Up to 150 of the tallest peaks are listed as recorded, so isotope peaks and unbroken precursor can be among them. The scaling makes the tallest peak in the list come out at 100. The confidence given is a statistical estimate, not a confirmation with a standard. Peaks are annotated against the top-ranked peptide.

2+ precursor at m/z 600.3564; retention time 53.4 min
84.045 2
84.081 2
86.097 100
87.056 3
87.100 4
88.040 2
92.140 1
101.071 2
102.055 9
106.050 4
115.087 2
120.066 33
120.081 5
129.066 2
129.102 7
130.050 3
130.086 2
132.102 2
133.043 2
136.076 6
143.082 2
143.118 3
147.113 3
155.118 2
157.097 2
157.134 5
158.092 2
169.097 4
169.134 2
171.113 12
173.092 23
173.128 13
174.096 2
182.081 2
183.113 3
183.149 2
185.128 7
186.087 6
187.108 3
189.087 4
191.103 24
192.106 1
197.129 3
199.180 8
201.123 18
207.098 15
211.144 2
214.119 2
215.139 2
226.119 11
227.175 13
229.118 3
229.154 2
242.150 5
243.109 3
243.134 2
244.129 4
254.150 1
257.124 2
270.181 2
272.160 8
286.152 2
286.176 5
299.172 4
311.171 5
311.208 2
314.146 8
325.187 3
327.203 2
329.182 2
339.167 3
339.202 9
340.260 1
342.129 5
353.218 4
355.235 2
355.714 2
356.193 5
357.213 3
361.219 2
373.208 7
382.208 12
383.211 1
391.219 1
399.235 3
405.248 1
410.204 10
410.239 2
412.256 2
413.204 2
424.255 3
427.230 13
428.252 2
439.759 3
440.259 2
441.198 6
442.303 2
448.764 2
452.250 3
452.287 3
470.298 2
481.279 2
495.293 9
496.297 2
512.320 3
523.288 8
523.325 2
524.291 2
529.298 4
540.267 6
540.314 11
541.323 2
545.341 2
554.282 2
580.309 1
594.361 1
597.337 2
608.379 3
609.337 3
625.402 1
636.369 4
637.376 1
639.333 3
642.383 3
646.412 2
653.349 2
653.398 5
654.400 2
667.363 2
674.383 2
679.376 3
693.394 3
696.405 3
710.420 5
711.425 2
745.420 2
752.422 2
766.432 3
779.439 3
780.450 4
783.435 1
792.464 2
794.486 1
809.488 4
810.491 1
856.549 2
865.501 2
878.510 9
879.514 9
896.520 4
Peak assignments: 86.097 (imm L/I), 87.056 (imm N), 87.100 (imm L/I isotope), 101.071 (internal GA-CO), 102.055 (y1-H2O+), 120.066 (y1+), 129.066 (internal GA), 129.102 (internal GV-CO), 143.118 (a2+), 157.097 (internal GV), 157.134 (internal AI-CO), 158.092 (internal AN-CO), 169.097 (internal VS-H2O), 171.113 (b2+), 173.092 (y2-H2O+), 173.128 (internal SL-CO), 174.096 (y2-H2O+ isotope), 183.113 (internal SL-H2O), 185.128 (internal AI), 186.087 (internal AN), 187.108 (internal VS), 191.103 (y2+), 192.106 (y2+ isotope), 199.180 (internal IL-CO), 201.123 (internal SL), 226.119 (internal GVS-H2O), 227.175 (internal IL), 242.150 (b3+), 243.109 (internal GAN), 244.129 (internal GVS), 254.150 (internal SLA-H2O), 257.124 (internal ANA), 270.181 (internal LGV), 272.160 (internal SLA), 286.176 (y3-H2O+), 299.172 (internal NAI), 314.146 (internal GANA), 339.167 (b4-NH3+), 355.235 (internal AILG), 356.193 (b4+), 357.213 (internal LGVS), 373.208 (y4-H2O+), 391.219 (y4+), 399.235 (a5+), 410.204 (b5-NH3+), 412.256 (internal NAIL), 427.230 (b5+), 512.320 (a6+), 523.288 (b6-NH3+), 524.291 (b6-NH3+ isotope), 529.298 (y6-H2O+), 540.314 (b6+), 625.402 (a7+), 636.369 (b7-NH3+), 637.376 (b7-NH3+ isotope), 642.383 (y7-H2O+), 653.398 (b7+), 654.400 (b7+ isotope), 693.394 (b8-NH3+), 710.420 (b8+), 711.425 (b8+ isotope), 792.464 (b9-NH3+), 809.488 (b9+), 810.491 (b9+ isotope), 878.510 (b10-H2O+), 879.514 (b10-H2O+ isotope), 896.520 (b10+)
Best match: LGANAILGVSLAT
Chance of being right: 0.99
PTMs: none; Chemical formula: C53H94N14O17; Calculated monoisotopic mass: 1198.6921 Da; Mass error: +5.1 ppm; Intensity explained: 68%; Cleavages seen: 11 of 12; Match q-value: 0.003; From protein: Enolase (eno, A3DBQ5); Position in protein: 109-121; Neutral mass: 1198.698 Da; Order not fixed by the main ion series: L1-G2

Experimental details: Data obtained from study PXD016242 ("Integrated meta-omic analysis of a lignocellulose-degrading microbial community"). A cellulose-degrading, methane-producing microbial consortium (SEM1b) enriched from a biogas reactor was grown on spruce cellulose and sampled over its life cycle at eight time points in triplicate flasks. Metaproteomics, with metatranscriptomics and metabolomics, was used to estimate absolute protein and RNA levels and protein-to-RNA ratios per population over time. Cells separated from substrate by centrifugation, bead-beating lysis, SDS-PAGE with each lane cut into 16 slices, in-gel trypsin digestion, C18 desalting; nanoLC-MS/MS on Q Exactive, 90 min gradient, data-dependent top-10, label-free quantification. The sample: organism: SEM1b microbial consortium (Ruminiclostridium thermocellum, Coprothermobacter proteolyticus, Methanothermobacter thermautotrophicus and others); material: cells from culture; medium: spruce cellulose medium; time: 38 h. The proteins had been digested by trypsin. Acquisition details: instrument Q Exactive, fragmentation HCD.